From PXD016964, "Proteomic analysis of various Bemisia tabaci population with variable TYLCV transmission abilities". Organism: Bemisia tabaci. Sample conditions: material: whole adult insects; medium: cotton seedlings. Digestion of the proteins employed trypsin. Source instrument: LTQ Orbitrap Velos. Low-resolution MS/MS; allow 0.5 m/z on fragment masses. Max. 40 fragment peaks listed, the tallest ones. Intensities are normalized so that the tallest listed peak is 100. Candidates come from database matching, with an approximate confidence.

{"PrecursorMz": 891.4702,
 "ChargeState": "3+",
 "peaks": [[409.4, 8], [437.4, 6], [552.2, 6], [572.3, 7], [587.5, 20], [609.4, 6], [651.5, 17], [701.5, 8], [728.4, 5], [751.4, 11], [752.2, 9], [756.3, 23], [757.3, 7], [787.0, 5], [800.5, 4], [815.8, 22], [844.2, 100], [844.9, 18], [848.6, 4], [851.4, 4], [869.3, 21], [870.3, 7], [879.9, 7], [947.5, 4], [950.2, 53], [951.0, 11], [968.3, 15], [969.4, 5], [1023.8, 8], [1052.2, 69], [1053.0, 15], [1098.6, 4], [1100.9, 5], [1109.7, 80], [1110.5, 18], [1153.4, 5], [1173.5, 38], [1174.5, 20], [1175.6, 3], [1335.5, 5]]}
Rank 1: EPDIDGFLVGGASLKPEFVEIVNAR
How sure: 0.99
Mods: none
Error: +1.1 ppm
Intensity explained: 82%
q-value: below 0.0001
Protein's organism: Bemisia tabaci
Measured neutral mass: 2671.389 Da
Stretches of unproven order: P2-I4, L8-V9, S13-L14, P16-E17, I21-R25
Ion assignments: 552.2: b5-H2O | 572.3: y5 | 587.5: y10++ | 651.5: y11++ | 701.5: y6 | 751.4: y13++ | 756.3: b7-H2O | 757.3: b7-H2O 13C | 787.0: y14++ | 800.5: y7 | 815.8: y15++ | 844.2: y16++ | 848.6: y24+++ | 869.3: b8-H2O | 870.3: b8-H2O 13C | 947.5: y8 | 950.2: y18++ | 968.3: b9-H2O | 969.4: b9-H2O 13C | 1023.8: y19++ | 1052.2: y20++ | 1098.6: b21-H2O++ | 1109.7: y21++ | 1173.5: y10 | 1174.5: y10 13C